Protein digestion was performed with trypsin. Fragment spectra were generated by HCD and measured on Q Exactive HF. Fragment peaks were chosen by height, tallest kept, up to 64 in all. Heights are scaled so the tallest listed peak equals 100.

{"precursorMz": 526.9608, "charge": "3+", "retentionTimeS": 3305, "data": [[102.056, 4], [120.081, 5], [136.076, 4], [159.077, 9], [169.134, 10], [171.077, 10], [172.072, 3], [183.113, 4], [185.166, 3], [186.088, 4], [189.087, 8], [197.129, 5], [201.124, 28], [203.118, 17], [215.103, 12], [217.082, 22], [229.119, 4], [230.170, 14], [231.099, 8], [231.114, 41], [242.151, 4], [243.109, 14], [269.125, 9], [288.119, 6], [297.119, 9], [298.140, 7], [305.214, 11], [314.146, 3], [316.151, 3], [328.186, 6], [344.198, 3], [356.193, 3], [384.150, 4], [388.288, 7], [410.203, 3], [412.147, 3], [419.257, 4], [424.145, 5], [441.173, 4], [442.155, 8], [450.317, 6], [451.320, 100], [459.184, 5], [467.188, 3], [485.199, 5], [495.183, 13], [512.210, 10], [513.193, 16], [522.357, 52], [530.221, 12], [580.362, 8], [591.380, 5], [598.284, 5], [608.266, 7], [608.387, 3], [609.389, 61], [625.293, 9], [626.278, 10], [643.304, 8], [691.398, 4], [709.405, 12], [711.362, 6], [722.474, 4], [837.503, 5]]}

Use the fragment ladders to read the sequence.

The 3+ precursor ion, m/z 526.9608, has neutral mass 1577.861 Da.

In the y series, reading runs from the C-terminus and begins at water plus a proton (19.018):
y1 451.320: +432.302 = K(+304.21)
y2 522.357: +71.037 = A
y3 609.389: +87.032 = S
y4 722.474: +113.085 = L/I
y5 837.503: +115.029 = D
Delta mass, final y ion to intact peptide (MH+): 741.36 = a gap of unknown composition

b ladder, read from the N-terminal end, beginning with a proton (1.007):
b2 217.082: +216.075 = tentatively D + T, or E + S, order unknown
b3 288.119: +71.037 = A
b5 459.184: +171.065 = tentatively G + N, order unknown
b6 530.221: +71.037 = A
b7 643.304: +113.083 = L/I

Given the precursor mass, the b ion at 643.304 and the y ion at 837.503 break bonds that are 99.07 apart: V

Reading, N- to C-terminus: [216.075]A[171.065]ALVDLSAK[TMTpro] (unresolved stretches are given as masses). Leu and Ile weigh the same, so both are written L.

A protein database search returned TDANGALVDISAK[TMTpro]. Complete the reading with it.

The gap of 216.075 is TD, calculated 216.075.
The gap of 171.065 is NG, calculated 171.064.
The whole peptide comes to 1577.859 Da, against 1577.861 measured.

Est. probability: 99%
Peak identities:
* 451.32 = y1
* 609.39 = y3
* 522.36 = y2
* 201.12 = int IS
* 217.08 = b2
* 513.19 = b6-NH3
* 243.11 = int ANG
* 215.10 = int VD
* 530.22 = b6
* 305.21 = whole tag
* 626.28 = b7-NH3
* 512.21 = b6-H2O
* 159.08 = int SA
* 625.29 = b7-H2O
* 189.09 = a2
* 643.30 = b7
* 442.16 = b5-NH3
* 298.14 = int DIS-H2O
* 328.19 = int LVD
* 288.12 = b3
* 459.18 = b5
* 837.50 = y5
* 591.38 = y3-H2O
* 384.15 = b4-H2O
* 229.12 = int DI
* 722.47 = y4
* 441.17 = b5-H2O
* 183.11 = int IS-H2O
* 242.15 = int GAL
* 186.09 = int AN
* 419.26 = y5^2
* 356.19 = int NGAL
* 314.15 = int ANGA
* 316.15 = int DIS
* 172.07 = int NG